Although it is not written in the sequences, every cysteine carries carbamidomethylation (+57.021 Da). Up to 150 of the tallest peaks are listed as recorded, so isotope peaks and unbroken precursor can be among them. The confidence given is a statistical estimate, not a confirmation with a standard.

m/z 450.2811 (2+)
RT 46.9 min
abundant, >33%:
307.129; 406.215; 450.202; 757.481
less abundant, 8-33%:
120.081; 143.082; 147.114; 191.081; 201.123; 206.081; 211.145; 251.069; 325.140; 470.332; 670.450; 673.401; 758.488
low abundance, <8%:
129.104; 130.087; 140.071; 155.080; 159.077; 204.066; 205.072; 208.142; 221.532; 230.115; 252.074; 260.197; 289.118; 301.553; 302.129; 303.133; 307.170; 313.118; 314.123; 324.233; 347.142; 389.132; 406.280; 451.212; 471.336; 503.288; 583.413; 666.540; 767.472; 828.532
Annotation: y7 at 757.481 | y4 at 470.332 | b2 at 143.082 | y6 at 670.450 | y1 at 147.114 | y7 M+1 at 758.488 | y1-17 at 130.087 | y4 M+1 at 471.336 | y2 at 260.197 | y1-18 at 129.104 | y8 at 828.532 | y5 at 583.413 | b3 at 230.115
Putative peptide: AASSLPLIK, probability 0.99
PTMs: none | Chemical formula: C41H74N10O12 | Calculated mass: 898.5488 Da | Intensity explained: 26% | Protein: DNA, SC009 (AO090009000086, Q2UV18) | Residues: 286-294 | Organism: Aspergillus oryzae | Observed mass: 898.548 Da

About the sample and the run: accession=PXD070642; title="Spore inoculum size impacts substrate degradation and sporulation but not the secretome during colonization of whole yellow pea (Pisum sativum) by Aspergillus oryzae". Species in the dataset: Lathyrus oleraceus and Aspergillus oryzae RIB40. Conditions of this sample: material: aqueous extract of colonized pea; time: 7 days; medium: whole yellow pea (solid-state fermentation). The digestion used trypsin. Mass spectrometer used: Orbitrap Exploris 480.